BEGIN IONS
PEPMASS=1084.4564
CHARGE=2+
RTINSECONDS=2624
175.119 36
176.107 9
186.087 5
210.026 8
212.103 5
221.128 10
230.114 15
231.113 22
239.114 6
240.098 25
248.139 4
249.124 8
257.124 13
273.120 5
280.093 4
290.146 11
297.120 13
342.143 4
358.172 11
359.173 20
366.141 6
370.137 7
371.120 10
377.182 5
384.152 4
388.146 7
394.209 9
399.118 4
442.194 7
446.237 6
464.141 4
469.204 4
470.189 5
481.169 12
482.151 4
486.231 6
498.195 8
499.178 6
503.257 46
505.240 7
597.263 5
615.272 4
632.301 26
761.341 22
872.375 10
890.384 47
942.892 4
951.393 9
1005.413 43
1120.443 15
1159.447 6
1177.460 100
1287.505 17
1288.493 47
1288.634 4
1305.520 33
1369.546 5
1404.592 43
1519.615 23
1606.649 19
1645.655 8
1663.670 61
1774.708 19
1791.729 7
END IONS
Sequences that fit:
- FTQQGSDVQGDDEDEGAVDR, fairly high, 95%
- FTQQGSDVQGDDEEDGAVDR, very low, 5%
These differ by one swap of neighbours.
Formula: C86H130N26O40; Calculated mass: 2166.8938 Da; Mass error: +2.1 ppm; Backbone bonds with an ion: 14 of 19
Matched peaks, assuming the first: 175.119 is y1; 290.146 is y2; 761.341 is y7; 890.384 is y8; 1005.413 is y9; 1120.443 is y10; 1177.460 is y11; 1305.520 is y12; 1404.592 is y13; 1519.615 is y14; 1606.649 is y15; 1663.670 is y16; 1791.729 is y17; 249.124 is b2; 377.182 is b3; 505.240 is b4; 273.120 is y2-NH3; 872.375 is y8-H2O; 1159.447 is y11-H2O; 1287.505 is y12-H2O; 1288.493 is y12-NH3; 1645.655 is y16-H2O; 1774.708 is y17-NH3; 951.393 is y18-H2O++; 231.113 is b2-H2O; 359.173 is b3-H2O; 221.128 is a2; 186.087 is internal-QG; 212.103 is internal-TQ-H2O; 230.114 is internal-TQ; 257.124 is internal-QQ; 358.172 is internal-TQQ; 388.146 is internal-QGSD

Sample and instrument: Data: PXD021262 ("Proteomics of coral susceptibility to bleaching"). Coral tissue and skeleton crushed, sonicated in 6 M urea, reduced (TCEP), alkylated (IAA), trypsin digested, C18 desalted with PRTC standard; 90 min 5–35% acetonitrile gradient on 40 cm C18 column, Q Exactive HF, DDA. Sample details: organism: Montipora capitata; material: coral tissue and skeletal matrix. Cleavage enzyme: trypsin. Fragmentation | HCD.